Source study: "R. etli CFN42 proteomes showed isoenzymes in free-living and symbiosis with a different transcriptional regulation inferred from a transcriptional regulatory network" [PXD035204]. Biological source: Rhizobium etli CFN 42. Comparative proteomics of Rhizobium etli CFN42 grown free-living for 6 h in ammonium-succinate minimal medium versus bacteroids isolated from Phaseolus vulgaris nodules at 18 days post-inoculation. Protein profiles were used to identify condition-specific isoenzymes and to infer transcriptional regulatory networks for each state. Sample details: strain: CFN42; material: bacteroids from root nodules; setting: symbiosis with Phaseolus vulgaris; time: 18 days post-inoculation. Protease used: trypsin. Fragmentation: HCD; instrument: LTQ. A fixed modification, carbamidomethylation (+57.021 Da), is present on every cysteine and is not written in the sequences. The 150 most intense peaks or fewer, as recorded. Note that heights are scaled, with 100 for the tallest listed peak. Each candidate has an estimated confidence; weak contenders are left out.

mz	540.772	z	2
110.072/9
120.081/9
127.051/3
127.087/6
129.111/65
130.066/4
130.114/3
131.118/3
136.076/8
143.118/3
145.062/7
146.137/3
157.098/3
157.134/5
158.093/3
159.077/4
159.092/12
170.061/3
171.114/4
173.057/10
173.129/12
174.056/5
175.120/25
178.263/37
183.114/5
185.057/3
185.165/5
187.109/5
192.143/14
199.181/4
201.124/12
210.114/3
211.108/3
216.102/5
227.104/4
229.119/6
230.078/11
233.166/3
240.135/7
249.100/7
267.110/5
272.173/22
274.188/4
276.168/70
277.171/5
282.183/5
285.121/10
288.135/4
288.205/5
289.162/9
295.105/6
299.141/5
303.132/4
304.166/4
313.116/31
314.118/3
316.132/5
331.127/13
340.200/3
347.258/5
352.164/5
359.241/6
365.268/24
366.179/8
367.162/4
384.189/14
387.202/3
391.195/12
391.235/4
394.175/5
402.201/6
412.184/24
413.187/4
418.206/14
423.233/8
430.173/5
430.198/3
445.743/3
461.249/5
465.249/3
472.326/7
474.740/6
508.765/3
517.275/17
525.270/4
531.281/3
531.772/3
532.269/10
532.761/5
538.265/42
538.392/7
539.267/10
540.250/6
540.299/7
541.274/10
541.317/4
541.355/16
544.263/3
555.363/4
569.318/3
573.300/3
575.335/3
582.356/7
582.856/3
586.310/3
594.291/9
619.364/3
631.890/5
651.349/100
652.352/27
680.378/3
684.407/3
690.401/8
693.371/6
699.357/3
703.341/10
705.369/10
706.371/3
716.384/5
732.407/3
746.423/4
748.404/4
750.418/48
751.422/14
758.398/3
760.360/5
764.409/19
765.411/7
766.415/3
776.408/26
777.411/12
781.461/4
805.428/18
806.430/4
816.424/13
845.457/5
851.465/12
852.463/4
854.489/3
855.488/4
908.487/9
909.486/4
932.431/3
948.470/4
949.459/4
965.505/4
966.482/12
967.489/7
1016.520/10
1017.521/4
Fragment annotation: imm F at 120.081, a2 at 145.062, y1-NH3 at 158.093, b2 at 173.057, y1 at 175.120, b3 at 230.078, y2 at 276.168, y2 isotope at 277.171, a4 at 303.132, b4-H2O at 313.116, b4-H2O isotope at 314.118, b4 at 331.127, y3 at 391.195, a5 at 402.201, b5-H2O at 412.184, b5-H2O isotope at 413.187, b5 at 430.198, y8-H2O(2+) at 445.743, y9-NH3(2+) at 474.740, b6-H2O at 525.270, parent-H2O(2+) at 531.772, y4 at 538.265, y4 isotope at 539.267, y5 at 651.349, y5 isotope at 652.352, y6-H2O at 732.407, y6 at 750.418, y6 isotope at 751.422, y7 at 851.465, y7 isotope at 852.463, y8 at 908.487, y8 isotope at 909.486, y9 at 965.505
Sequence: N(+0.98)GGTVLFDTR, probability 99%
Formula: C46H73N13O17 | Monoisotopic mass: 1079.5247 Da | Intensity explained: 39% | Bonds covered: 9 of 9 | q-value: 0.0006 | Protein: Hypothetical conserved protein (RHE_CH03054, Q2K5R5) | Order not shown by the fragments: none